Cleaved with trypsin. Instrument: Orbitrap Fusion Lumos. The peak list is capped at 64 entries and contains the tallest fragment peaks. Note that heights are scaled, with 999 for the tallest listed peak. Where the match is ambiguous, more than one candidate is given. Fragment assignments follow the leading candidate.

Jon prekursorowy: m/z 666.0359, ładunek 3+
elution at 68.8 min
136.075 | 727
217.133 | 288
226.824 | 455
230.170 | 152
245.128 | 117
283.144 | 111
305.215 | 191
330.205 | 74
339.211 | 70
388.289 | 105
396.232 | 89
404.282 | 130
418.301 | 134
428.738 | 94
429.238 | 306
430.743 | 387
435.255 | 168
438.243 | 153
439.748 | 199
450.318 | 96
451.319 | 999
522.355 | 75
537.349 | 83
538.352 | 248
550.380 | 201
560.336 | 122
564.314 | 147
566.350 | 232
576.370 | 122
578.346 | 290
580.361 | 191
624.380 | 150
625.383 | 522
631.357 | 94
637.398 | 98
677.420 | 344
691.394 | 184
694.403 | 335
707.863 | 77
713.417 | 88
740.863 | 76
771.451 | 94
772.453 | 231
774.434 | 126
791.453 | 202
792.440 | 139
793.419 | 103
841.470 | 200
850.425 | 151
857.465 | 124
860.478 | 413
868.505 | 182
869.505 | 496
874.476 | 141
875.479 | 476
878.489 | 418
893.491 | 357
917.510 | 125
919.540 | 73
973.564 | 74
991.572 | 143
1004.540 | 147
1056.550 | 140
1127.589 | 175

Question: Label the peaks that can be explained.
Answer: 136.08 imm. Y; 305.22 cleaved tag; 418.30 b1+; 435.26 y5++; 451.32 y1+; 538.35 y2+; 576.37 b3+; 625.38 y3+; 691.39 b4+; 772.45 y4+; 774.43 b5-H2O+; 792.44 b5+; 869.51 y5+; 875.48 b6-H2O+; 893.49 b6+; 1056.55 b7+; 1127.59 b8+

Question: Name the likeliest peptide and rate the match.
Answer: [TMTpro]-IGTDTTYAPFSSK[TMTpro]
Posterior probability: 99%
Probable second peptide in the scan: [TMTpro]-VSSVNSIYFNEK[TMTpro]/3 at m/z 665.71, with 578.35 b3+; 580.36 y2+; 694.40 y3+; 791.45 b5+; 841.47 y4+; 878.49 b6+; 991.57 b7+; 1004.54 y5+